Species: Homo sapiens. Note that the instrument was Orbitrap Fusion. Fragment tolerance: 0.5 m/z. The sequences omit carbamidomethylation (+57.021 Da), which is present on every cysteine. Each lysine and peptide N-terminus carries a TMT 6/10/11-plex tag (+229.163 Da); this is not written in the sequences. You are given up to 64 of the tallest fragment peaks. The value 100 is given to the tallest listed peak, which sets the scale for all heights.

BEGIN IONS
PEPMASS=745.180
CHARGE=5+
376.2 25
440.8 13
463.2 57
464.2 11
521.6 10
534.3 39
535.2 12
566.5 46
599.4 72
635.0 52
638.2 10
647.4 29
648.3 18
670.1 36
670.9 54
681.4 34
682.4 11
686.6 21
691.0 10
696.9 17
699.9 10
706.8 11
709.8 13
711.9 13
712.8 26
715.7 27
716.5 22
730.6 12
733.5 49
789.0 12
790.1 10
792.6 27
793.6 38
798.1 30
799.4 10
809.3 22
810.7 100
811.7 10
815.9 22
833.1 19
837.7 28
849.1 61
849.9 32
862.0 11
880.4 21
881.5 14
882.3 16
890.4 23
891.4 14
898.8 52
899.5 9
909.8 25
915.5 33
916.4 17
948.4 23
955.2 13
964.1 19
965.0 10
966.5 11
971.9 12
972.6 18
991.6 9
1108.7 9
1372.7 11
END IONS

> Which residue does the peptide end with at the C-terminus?
K, that is, lysine.

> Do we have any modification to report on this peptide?
Yes, it carries phosphorylation on S3, oxidation on M4 and oxidation on M28.

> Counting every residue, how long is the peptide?
31 residues long.

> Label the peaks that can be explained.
{"b13++": 849.1, "y2+": 463.2, "b9++": 635.0, "b14++": 898.8, "y3+": 534.3, "b11-H3PO4++ or b10++": 670.1, "y4+": 681.4, "b14-H3PO4++": 849.9, "y11++": 647.4, "b12++": 792.6, "y1+": 376.2, "y16++": 890.4, "y6+": 809.3, "y7+": 880.4, "y17++": 964.1, "y15++": 833.1, "y12++": 696.9, "y7+ 13C": 881.5, "y7++": 440.8, "b15++": 971.9, "y3+ 13C": 535.2, "y2+ 13C": 464.2, "b24-H3PO4++ or b23++": 1372.7, "y4+ 13C": 682.4, "b18++": 1108.7}

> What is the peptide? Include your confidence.
RVS(ph)M(ox)ELGGLAPFIVFDSANVDQAVAGAM(ox)ASK
Chance of being right: 0.98

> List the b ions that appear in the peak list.
b9, b12, b13, b14, b15 and b18.